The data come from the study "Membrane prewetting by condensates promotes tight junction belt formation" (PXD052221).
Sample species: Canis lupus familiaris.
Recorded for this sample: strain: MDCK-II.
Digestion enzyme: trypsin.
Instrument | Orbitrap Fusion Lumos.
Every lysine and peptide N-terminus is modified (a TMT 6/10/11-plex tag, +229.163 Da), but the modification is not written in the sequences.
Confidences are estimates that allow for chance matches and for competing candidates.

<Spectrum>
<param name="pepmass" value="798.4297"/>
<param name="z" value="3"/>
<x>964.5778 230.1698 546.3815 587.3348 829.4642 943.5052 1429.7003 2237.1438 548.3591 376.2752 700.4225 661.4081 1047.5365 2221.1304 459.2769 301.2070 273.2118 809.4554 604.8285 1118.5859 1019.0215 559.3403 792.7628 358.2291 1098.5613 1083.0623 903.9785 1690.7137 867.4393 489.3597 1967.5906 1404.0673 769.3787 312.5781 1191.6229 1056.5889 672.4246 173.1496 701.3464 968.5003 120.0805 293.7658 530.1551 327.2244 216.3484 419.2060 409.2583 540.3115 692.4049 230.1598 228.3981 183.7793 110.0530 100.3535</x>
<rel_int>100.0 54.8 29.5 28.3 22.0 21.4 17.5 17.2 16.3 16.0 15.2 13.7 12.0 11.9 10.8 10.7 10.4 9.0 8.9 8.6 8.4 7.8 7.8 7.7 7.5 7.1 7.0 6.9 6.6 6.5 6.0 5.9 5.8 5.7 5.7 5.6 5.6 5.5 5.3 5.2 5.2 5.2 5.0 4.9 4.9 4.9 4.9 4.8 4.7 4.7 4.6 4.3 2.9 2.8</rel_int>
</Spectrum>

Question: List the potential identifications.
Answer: AGTQIENIEEDFRDGLK (confidence 99%)

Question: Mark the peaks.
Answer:
120.08,imm F
230.17,cleaved tag
273.21,a1
301.21,b1
358.23,b2
376.28,y1
409.26,y5++
419.21,int. DFR
459.28,b3
489.36,y2
540.31,y7++
546.38,y3
559.34,a4
587.33,b4
604.83,y8++
661.41,y4
672.42,a5
700.42,b5
829.46,b6
903.98,y13++
943.51,b7
964.58,y6
1056.59,b8
1191.62,y8-NH3
1429.70,b11

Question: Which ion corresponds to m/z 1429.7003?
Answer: m/z 1429.7003 is b11: the first 11 residues (AGTQIENIEED), charge 1+.

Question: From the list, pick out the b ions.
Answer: b1, b2, b3, b4, b5, b6, b7, b8 and b11.

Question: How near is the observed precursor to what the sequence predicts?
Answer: Referenced to the computed m/z of 798.4286, the error is +1.4 ppm.